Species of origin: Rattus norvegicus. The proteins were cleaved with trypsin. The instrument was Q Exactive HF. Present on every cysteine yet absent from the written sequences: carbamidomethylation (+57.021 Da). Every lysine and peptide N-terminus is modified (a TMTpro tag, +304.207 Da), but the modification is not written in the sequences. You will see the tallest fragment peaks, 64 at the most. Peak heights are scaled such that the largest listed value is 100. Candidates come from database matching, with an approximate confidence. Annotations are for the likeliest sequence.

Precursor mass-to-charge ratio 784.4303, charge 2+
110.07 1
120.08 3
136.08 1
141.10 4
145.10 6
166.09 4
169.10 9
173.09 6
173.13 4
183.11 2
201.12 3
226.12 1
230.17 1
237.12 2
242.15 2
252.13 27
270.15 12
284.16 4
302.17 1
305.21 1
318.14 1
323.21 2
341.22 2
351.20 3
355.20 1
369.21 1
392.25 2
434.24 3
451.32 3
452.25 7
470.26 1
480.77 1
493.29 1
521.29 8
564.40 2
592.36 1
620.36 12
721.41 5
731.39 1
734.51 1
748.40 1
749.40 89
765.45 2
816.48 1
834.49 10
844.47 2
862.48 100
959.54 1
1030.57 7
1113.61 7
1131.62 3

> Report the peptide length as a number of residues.
12 residues.

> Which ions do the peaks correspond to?
166.09 [y(1)]; 237.12 [y(2)]; 392.25 [b(1)]; 521.29 [b(2)]; 620.36 [b(3)]; 749.40 [b(4)]; 862.48 [b(5)]; 959.54 [b(6)]; 1030.57 [b(7)]; 1131.62 [b(8)]; 731.39 [b(4)-H2O]; 844.47 [b(5)-H2O]; 1113.61 [b(8)-H2O]; 493.29 [a(2)]; 592.36 [a(3)]; 721.41 [a(4)]; 834.49 [a(5)]; 141.10 [int. PA-CO]; 145.10 [int. AT-CO]; 169.10 [int. PA]; 173.09 [int. AT]; 173.13 [int. TV-CO]; 183.11 [int. TV-H2O]; 201.12 [int. TV]; 252.13 [int. PAT-H2O]; 270.15 [int. PAT]; 284.16 [int. TVT-H2O]; 302.17 [int. TVT]; 369.21 [int. PATV]; 470.26 [int. PATVT]; 120.08 [Imm-F]; 305.21 [intact tag]

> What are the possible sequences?
1) SEVEIPATVTAF (prob. 99%)

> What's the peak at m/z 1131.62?
Peak at m/z 1131.62, assigned b(8): the first 8 residues (SEVEIPAT), charge 1+.

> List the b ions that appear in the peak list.
b1, b2, b3, b4, b5, b6, b7 and b8.

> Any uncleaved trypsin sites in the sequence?
No.